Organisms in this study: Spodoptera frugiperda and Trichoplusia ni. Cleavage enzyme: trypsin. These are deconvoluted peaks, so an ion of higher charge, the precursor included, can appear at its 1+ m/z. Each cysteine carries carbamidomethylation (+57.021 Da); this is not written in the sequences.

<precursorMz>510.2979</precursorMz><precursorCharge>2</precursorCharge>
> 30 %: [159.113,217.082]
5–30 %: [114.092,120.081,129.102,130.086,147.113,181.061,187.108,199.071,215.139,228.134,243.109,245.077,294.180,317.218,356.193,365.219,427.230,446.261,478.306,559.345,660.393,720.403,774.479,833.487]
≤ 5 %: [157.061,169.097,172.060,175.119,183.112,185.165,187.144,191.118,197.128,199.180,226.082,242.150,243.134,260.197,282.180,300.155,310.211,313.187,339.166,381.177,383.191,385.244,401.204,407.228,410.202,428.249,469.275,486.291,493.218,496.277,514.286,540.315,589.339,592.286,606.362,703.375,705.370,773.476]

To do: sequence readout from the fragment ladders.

From precursor m/z 510.2979 and charge 2+, the neutral mass comes to 1018.581 Da.

Start at 19.018 (water plus a proton) and follow the y series from the C-terminus:
y1 147.113: +128.095 = K
y2 294.180: +147.067 = F
y3 365.219: +71.039 = A
y4 478.306: +113.087 = L/I
y5 606.362: +128.056 = Q
y6 720.403: +114.041 = N
y7 833.487: +113.084 = L/I
Between the last y ion and the whole peptide (MH+): 186.10 = possibly S + V (order not shown)

So far the sequence reads {186.10}LNQLAFK, with masses in place of the unread parts. Mass does not tell L from I, so L stands for either.

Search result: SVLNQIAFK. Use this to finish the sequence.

SV weighs 186.100, for the gap of 186.10.
Whole peptide: calculated 1018.581 Da, measured 1018.581.

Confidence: 99%
Fragment ions: {"a2+": 159.113, "b2+": 187.108, "int. LNQ": 356.193, "y1+": 147.113, "y7+": 833.487, "y3+": 365.219, "y6+": 720.403, "immonium F": 120.081, "int. NQ": 243.109, "y1-H2O+": 129.102, "y2+": 294.180, "y1-NH3+": 130.086, "y4+": 478.306, "int. LN": 228.134, "int. NQIA": 427.230, "y5+": 606.362, "y5-NH3+": 589.339, "y6-NH3+": 703.375, "int. LNQI": 469.275, "b3-H2O+": 282.180, "b2-H2O+": 169.097, "int. QIA": 313.187, "int. QI": 242.150}